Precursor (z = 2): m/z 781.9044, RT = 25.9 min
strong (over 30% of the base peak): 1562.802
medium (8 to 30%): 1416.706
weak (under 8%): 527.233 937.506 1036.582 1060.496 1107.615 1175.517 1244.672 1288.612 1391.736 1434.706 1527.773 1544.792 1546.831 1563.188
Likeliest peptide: GNFHAVYRDDLKK [99%]
Calculated mass: 1561.8001 Da
Precursor mass error: -3.8 ppm
Share of listed intensity explained: 89%
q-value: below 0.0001
Species: Homo sapiens
Measured neutral mass: 1561.794 Da
Order taken from the database: G1-N2, Y7-D9
Identified fragments: 527.233 -> b5, 937.506 -> y7, 1036.582 -> y8, 1060.496 -> b9, 1107.615 -> y9, 1175.517 -> b10, 1244.672 -> y10, 1288.612 -> b11, 1391.736 -> y11, 1416.706 -> b12, 1562.802 -> prec

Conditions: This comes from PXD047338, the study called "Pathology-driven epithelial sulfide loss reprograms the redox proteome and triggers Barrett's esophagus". The analysed material came from Homo sapiens. The sample was digested using trypsin. Instrument = timsTOF Pro 2.